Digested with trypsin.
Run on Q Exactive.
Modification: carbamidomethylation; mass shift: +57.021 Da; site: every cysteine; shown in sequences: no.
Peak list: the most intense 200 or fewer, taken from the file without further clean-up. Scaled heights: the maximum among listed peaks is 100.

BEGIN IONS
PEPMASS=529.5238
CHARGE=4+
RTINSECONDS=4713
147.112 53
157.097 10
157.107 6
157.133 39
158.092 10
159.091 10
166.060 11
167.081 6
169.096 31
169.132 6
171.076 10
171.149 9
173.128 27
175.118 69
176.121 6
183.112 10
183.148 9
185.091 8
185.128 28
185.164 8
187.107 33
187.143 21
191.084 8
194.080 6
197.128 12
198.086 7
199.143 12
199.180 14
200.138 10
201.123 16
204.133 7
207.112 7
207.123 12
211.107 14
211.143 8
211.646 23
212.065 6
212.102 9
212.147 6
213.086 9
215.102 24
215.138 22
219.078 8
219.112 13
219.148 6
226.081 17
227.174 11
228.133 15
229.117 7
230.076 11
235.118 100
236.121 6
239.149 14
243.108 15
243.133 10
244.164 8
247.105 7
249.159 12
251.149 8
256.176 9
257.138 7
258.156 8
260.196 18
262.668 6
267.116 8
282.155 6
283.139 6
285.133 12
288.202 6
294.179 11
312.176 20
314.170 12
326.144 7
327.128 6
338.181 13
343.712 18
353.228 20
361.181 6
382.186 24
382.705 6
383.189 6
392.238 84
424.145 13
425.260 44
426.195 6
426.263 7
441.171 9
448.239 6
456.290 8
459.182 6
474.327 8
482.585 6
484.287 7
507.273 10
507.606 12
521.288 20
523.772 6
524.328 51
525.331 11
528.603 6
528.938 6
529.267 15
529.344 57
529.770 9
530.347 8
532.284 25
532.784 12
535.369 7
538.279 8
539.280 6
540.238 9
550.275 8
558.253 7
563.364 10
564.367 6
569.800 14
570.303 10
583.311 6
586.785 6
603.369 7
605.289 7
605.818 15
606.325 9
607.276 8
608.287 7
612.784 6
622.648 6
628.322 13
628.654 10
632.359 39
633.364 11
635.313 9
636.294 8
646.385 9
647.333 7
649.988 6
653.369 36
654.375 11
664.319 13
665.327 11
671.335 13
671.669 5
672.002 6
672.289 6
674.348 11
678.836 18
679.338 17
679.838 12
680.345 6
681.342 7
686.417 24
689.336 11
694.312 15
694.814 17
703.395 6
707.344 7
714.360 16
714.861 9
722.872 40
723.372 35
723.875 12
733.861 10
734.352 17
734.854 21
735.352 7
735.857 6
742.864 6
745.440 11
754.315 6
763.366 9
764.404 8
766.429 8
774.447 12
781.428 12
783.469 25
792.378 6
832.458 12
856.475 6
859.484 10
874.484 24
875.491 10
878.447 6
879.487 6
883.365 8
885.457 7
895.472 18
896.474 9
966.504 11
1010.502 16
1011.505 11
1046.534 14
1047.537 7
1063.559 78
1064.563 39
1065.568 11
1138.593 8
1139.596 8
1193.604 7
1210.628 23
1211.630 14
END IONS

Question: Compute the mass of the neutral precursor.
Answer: Taking the proton mass 1.00728 off the m/z and then multiplying by 4 gives 2114.066 Da.

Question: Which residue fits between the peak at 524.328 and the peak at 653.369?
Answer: The match is glutamate (E): gap 129.041, residue mass 129.043.

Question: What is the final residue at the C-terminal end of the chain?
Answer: R, arginine.

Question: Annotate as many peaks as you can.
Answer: [(1063.559, "y9"), (175.118, "y1"), (524.328, "y4"), (425.260, "y3"), (722.872, "y12^2"), (1064.563, "y9+i"), (653.369, "y5"), (723.372, "y12^2+i"), (187.107, "a2"), (532.284, "y9^2"), (382.186, "int PHF"), (215.102, "b2"), (1210.628, "y10"), (312.176, "y2"), (895.472, "y7"), (714.360, "y12-17^2"), (605.818, "y10^2"), (1211.630, "y10+i"), (1046.534, "y9-17"), (671.335, "b6"), (664.319, "int PHFPAN"), (723.875, "y12^2+2i"), (532.784, "y9^2+i"), (781.428, "y6"), (665.327, "int PHFPAN+i"), (1065.568, "y9+2i"), (966.504, "y8"), (525.331, "y4+i"), (654.375, "y5+i"), (674.348, "y11^2"), (158.092, "y1-17"), (540.238, "b5-18"), (714.861, "y12-17^2+i"), (606.325, "y10^2+i"), (896.474, "y7+i"), (550.275, "int PHFPA"), (764.404, "y6-17"), (426.263, "y3+i"), (558.253, "b5"), (1193.604, "y10-17"), (1047.537, "y9-17+i"), (885.457, "y15-17^2"), (262.668, "y4^2"), (523.772, "y9-17^2"), (157.107, "y1-18"), (283.139, "int PAN"), (176.121, "y1+i"), (878.447, "y7-17"), (459.182, "int DNQT"), (382.705, "y6-17^2"), (448.239, "y7^2"), (383.189, "int PHF+i")]

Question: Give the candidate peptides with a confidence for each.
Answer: VDNQTIPHFPANQEVLHR, 0.99

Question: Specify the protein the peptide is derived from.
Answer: Adenylosuccinate synthetase isozyme 2 (ADSS2, A0A671YIF1), residues 427 to 444.

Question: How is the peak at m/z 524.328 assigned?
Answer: m/z: 524.328 | Ion: y4 | Description: the last 4 residues (VLHR), charge 1+

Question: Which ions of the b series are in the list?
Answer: b2, b5 and b6.

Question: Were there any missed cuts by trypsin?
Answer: Missed sites: 0.